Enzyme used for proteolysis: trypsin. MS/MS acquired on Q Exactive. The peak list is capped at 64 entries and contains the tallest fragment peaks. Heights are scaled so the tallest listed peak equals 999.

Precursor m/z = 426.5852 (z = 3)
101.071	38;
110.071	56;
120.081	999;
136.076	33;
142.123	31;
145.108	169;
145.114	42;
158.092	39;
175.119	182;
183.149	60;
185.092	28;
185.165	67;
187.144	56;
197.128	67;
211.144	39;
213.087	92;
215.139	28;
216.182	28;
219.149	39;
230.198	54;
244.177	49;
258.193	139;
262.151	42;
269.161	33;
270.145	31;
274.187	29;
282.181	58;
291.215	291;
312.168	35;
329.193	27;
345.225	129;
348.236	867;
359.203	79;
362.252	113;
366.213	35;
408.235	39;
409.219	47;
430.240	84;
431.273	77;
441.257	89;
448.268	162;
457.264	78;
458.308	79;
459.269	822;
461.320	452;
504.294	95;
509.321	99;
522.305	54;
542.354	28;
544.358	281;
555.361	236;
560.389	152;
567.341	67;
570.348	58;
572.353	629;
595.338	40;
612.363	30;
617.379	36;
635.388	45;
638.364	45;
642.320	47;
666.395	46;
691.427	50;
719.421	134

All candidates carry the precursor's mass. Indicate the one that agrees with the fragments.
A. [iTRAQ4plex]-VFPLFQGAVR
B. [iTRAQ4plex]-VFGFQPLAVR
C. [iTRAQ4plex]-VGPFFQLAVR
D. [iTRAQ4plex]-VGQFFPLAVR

B ([iTRAQ4plex]-VFGFQPLAVR). Matched b and y ions by option: 4 for A, 8 for B, 5 for C and 6 for D.

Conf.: 0.99
Explained peaks:
ion	m/z
Imm-F	120.081
y5	555.361
y1	175.119
tag ion	145.108
b3	448.268
y3	345.225
y4	458.308
a4	567.341
internal-PLA	282.181
b1	244.177
y6-17	666.395
b4	595.338
y1-17	158.092
Imm-Q	101.071
y2	274.187
a1	216.182